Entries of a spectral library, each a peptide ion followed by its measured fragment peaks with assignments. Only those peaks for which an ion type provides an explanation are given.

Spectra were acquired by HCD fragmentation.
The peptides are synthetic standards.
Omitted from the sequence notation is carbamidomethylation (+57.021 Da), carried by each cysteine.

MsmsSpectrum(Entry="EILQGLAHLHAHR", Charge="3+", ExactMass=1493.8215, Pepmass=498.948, moz=[175.1193,215.1393,225.1237,242.1503,243.1339,338.2079,355.2345,356.2181,380.5447,383.2161,385.7130,418.2396,421.2312,455.9335,466.2664,477.7741,492.9457,506.2836,520.2739,523.2883,561.8018,570.3134,626.8557], height=[1.1,12.8,2.4,3.9,8.7,4.5,1.7,1.5,3.4,1.1,2.1,17.2,6.5,1.3,1.5,3.3,100.0,49.0,1.1,1.8,13.0,23.4,40.6], annotation=["y1","a2","b2-H2O","int LQ","b2","b3-H2O","int ILQ","b3","y10³⁺","y3","y6²⁺","y11³⁺","y7²⁺","y12³⁺","b4-H2O","y8²⁺","parent-H2O³⁺","y9²⁺","y4","b5-H2O","y10-NH3²⁺","y10²⁺","y11²⁺"])
Confidence in the match: 0.99

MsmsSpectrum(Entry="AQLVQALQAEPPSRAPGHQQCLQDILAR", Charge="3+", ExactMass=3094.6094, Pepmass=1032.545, moz=[172.1081,175.1191,183.0764,185.1643,200.1030,213.1597,228.1334,242.1493,296.1612,299.1718,313.1870,341.2200,359.2418,384.2221,384.2613,395.2282,412.2558,441.2459,472.3242,523.2898,540.3183,594.3246,611.3522,724.4377,768.3871,881.9625,923.5164,973.9987,988.5215,1013.5170,1014.0181,1022.5294,1078.0461,1087.0520,1116.5815,1122.5742,1178.0948,1186.6046,1234.6116,1243.1466,1270.1505,1278.6558,1333.7145,1334.1724,1342.6853,1448.7578,1535.7893], height=[2.0,8.9,9.4,3.0,56.7,2.8,4.2,3.1,2.6,4.1,52.2,7.2,2.5,3.4,3.5,3.2,14.8,3.7,25.5,5.7,4.0,3.0,8.5,3.7,3.5,2.2,2.6,4.7,3.0,2.8,16.1,100.0,4.5,12.6,2.7,26.7,14.3,26.1,2.3,20.5,3.5,24.2,3.4,12.7,21.9,4.4,4.4], annotation=["a2","y1","b2-NH3","int LV-CO","b2","int LV","int VQ","int QL","b3-NH3","int VQA","b3","int QLV","y3","int ALQA","a4","b4-NH3","b4","int QALQ","y4","b5-NH3","b5","b6-NH3","b6","b7","y13²⁺","y15²⁺","b9","y17²⁺","y8","y18-H2O²⁺","y18-NH3²⁺","y18²⁺","y19-H2O²⁺","y19²⁺","y9","y20²⁺","y21-NH3²⁺","y21²⁺","y22-NH3²⁺","y22²⁺","y23-NH3²⁺","y23²⁺","b13","y24-NH3²⁺","y24²⁺","y26²⁺","y13"])
Confidence in the match: 0.99